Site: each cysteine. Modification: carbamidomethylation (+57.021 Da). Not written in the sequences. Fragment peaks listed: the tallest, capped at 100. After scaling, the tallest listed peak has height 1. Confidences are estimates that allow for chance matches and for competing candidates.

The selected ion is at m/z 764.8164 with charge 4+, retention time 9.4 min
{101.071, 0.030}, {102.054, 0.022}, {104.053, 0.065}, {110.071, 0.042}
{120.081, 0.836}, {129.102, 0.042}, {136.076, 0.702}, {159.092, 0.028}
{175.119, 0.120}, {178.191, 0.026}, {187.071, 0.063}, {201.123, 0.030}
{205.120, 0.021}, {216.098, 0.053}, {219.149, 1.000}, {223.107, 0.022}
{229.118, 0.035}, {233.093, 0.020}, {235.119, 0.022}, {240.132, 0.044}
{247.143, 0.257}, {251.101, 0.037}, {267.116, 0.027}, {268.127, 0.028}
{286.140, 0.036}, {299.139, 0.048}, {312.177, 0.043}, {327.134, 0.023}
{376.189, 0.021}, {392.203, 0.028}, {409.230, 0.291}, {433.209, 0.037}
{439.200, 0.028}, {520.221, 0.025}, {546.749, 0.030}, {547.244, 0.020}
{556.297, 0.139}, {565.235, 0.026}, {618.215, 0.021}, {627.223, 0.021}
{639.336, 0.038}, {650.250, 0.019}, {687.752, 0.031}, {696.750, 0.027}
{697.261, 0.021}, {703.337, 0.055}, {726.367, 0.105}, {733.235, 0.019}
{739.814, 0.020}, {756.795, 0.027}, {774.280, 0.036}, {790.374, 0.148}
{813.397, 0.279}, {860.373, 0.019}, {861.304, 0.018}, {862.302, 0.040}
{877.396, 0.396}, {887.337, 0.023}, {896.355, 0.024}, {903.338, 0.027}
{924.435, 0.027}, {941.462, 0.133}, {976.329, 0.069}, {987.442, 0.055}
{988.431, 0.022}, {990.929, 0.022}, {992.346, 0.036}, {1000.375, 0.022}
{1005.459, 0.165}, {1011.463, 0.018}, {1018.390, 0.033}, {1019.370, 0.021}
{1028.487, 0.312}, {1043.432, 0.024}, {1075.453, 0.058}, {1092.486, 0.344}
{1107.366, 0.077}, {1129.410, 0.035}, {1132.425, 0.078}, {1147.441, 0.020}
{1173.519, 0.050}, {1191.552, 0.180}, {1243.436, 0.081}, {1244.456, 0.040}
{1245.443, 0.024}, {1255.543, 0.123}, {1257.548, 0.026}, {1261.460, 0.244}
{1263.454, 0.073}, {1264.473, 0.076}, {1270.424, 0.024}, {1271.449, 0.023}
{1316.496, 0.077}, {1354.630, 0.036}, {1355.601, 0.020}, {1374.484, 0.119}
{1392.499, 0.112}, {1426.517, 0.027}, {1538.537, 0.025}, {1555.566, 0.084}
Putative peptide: FVEGVDSDYHDENMYYSQSSM(+15.99)FPHR - 0.99
Mods: oxidation on M21
Monoisotopic mass: 3055.2389 Da
Mass error: -0.8 ppm
Backbone bonds with an ion: 13 of 24
Labelled peaks: {"y(1)": 175.12, "y(2)": 312.18, "y(3)": 409.23, "y(3)(2+)": 205.12, "y(4)": 556.30, "y(5)": 703.34, "y(5)(3+)": 235.12, "y(6)": 790.37, "y(7)": 877.40, "y(7)(2+)": 439.20, "y(8)": 1005.46, "y(9)": 1092.49, "y(9)(2+)": 546.75, "y(10)": 1255.54, "b(2)": 247.14, "b(3)": 376.19, "b(4)": 433.21, "y(3)-17": 392.20, "y(5)-64": 639.34, "y(6)-64": 726.37, "y(7)-64": 813.40, "y(7)-17": 860.37, "y(8)-64": 941.46, "y(8)-18": 987.44, "y(8)-17": 988.43, "y(9)-64": 1028.49, "y(9)-17": 1075.45, "y(10)-64": 1191.55, "a(2)": 219.15, "EG internal": 187.07, "VE-28 internal": 201.12, "SQ internal": 216.10, "YS-28 internal": 223.11, "VE internal": 229.12, "YS-18 internal": 233.09, "YS internal": 251.10, "VEG-18 internal": 268.13, "VEG internal": 286.14, "YY-28 internal": 299.14, "YY internal": 327.13, "imm Q": 101.07, "imm E": 102.05, "imm M": 104.05, "imm H": 110.07, "imm F": 120.08, "imm Y": 136.08}

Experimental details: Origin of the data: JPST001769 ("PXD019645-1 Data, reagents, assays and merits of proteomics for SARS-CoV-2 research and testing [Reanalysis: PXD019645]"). Cleavage enzyme: trypsin. Instrument of acquisition: Orbitrap Fusion Lumos.